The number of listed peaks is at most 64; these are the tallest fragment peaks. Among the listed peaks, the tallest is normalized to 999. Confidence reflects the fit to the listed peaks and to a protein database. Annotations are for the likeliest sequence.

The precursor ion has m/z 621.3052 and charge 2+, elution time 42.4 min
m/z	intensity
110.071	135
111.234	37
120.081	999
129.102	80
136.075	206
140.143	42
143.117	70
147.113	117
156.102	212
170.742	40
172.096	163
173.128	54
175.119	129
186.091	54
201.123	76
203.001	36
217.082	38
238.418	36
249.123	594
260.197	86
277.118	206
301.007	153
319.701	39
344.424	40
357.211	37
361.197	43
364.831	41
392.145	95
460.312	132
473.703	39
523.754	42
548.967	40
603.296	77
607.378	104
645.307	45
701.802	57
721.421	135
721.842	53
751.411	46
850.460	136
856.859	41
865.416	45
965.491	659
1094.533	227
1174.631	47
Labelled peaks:
| m/z | ion |
|---|---|
| 147.11 | y1 +K |
| 260.20 | y2 +L |
| 460.31 | y3 +K[Lactyl] |
| 607.38 | y4 +F |
| 721.42 | y5 +N |
| 850.46 | y6 +E |
| 965.49 | y7 +D |
| 1094.53 | y8 +E |
| 277.12 | b2 +FE |
| 392.15 | b3 +D |
| 129.10 | y1-H2O |
| 249.12 | a2 |
| 120.08 | immonium F |
Peptide: FEDENFK[Lactyl]LK, fairly confident, 90%
Intensity explained: 62%
Backbone bonds with an ion: 8 of 8
Observed mass: 1240.596 Da
Residues the ladder does not order: none

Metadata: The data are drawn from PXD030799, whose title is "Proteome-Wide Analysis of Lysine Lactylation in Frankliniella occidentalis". Taxon: Frankliniella sp. BIOUG14947-G11. The enzyme used for digestion was trypsin. Instrument: Q Exactive HF; fragmentation: HCD.